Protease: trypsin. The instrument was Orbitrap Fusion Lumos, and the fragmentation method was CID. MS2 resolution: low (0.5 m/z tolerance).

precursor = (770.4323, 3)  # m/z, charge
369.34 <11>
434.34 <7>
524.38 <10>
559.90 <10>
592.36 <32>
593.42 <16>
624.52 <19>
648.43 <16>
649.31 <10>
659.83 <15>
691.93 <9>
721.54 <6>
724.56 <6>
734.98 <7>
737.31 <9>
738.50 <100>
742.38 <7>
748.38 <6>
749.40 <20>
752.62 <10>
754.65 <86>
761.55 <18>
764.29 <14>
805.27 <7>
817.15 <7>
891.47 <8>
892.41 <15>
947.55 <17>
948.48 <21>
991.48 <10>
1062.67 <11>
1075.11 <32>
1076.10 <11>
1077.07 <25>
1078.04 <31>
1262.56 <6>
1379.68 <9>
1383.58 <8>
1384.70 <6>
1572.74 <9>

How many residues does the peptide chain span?
The peptide has 16 residues.

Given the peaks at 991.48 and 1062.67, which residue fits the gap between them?
Measured gap 71.19 versus residue mass 71.04: a match to alanine (A).

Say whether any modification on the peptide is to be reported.
Yes. Modification list: a TMTpro tag on the N-terminus and a TMTpro tag on K1.

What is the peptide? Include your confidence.
(+304.21)-K(+304.21)PNVAEAGEQFGQLGR (confidence 99%)

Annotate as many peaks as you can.
738.50 (y14²⁺); 948.48 (b3); 624.52 (b6²⁺); 659.83 (b7²⁺); 369.34 (b1²⁺); 1062.67 (y10); 524.38 (b4²⁺); 991.48 (y9); 559.90 (b5²⁺); 1572.74 (y15); 737.31 (b1); 817.15 (b10²⁺); 805.27 (y7); 1262.56 (y12)

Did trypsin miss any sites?
None.